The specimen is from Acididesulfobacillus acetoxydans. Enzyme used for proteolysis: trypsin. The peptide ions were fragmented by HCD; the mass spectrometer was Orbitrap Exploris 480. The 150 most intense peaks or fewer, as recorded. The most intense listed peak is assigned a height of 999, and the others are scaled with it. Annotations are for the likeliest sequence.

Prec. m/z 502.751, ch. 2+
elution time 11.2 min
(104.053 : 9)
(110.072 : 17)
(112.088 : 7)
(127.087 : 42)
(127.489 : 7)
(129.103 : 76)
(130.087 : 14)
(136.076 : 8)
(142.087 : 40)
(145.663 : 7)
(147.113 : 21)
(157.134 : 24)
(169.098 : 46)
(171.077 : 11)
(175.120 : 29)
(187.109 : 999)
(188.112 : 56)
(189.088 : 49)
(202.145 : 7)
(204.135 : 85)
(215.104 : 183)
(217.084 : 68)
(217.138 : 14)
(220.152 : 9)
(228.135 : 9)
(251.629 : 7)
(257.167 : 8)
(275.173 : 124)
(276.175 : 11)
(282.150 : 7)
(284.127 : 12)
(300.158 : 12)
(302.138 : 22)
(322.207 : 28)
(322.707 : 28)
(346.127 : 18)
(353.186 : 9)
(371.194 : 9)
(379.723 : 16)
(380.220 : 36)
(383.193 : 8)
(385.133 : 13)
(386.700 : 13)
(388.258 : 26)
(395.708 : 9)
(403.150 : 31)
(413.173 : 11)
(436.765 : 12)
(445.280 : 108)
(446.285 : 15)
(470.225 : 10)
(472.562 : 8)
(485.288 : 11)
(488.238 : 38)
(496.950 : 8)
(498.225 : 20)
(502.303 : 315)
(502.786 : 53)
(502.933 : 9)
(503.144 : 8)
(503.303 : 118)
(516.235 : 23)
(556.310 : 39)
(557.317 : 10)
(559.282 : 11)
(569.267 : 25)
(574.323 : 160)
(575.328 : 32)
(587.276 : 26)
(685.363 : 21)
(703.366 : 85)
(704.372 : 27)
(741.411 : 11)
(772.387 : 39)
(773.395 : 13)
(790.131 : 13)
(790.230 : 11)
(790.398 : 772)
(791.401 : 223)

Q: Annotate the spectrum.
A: 129.103 [y1-H2O]; 130.087 [y1-NH3]; 147.113 [y1]; 187.109 [a2]; 188.112 [a2 13C]; 189.088 [int SE-CO]; 204.135 [y2]; 215.104 [b2]; 217.084 [int SE]; 275.173 [y3]; 276.175 [y3 13C]; 284.127 [b3-H2O]; 300.158 [int EGL]; 302.138 [b3]; 346.127 [int SEE]; 371.194 [int EGLA]; 386.700 [y8-H2O++]; 388.258 [y4]; 403.150 [int SEEG]; 413.173 [b4-H2O]; 445.280 [y5]; 446.285 [y5 13C]; 556.310 [y6-H2O]; 557.317 [y6-H2O 13C]; 574.323 [y6]; 575.328 [y6 13C]; 703.366 [y7]; 704.372 [y7 13C]; 772.387 [y8-H2O]; 773.395 [y8-H2O 13C]; 790.398 [y8]; 791.401 [y8 13C]

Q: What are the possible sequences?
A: DVSEEGLAGK
Reliability: 0.99

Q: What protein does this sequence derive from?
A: CRISPR associated protein Cas6 (DEACI_0128, A0A8S0W543), residues 268 to 277.

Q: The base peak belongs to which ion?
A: It is a2 at m/z 187.109: the first 2 residues (DV), charge 1+, minus CO.